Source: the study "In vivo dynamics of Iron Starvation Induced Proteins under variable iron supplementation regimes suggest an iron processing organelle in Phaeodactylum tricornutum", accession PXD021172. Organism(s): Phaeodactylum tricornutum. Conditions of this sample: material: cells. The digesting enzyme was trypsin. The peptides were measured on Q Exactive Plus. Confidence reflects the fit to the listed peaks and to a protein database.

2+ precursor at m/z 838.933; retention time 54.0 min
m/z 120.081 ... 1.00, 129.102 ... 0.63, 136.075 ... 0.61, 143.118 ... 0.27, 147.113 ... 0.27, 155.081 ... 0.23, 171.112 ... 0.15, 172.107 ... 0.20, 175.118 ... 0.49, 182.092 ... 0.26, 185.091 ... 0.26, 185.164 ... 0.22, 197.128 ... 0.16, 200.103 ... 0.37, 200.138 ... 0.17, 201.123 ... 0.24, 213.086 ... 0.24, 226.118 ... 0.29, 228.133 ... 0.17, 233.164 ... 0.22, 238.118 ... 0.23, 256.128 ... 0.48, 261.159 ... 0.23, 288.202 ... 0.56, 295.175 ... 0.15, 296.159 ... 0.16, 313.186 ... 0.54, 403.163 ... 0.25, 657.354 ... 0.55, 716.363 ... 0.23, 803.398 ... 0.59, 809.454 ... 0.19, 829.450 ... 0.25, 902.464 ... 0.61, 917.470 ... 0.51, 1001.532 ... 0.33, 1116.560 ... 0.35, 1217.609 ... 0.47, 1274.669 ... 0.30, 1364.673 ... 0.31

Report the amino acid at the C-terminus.
Residue: arginine (R).

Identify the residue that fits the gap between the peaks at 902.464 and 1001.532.
With a residue mass of 99.068, valine (V) matches the gap of 99.068.

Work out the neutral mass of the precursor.
1675.851 Da, found by subtracting 1.00728 from the m/z and multiplying the difference by 2.

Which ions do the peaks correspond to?
175.118 y1 +R; 288.202 y2 +I; 716.363 y6; 803.398 y7 +S; 902.464 y8 +V; 1001.532 y9 +V; 1116.560 y10 +D; 1217.609 y11 +T; 1364.673 y12 +F; 200.103 b2 +QA; 313.186 b3 +L; 182.092 b2-H2O; 295.175 b3-H2O; 296.159 b3-NH3; 172.107 a2; 233.164 internal LF-CO; 261.159 internal LF; 120.081 F immonium

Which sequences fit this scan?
{"QALFTDVVSANQDIR": "very high, 99%"}

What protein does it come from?
Uncharacterized protein (PTTT1_LOCUS30344, A0A8J9X3S9), residues 93 to 107.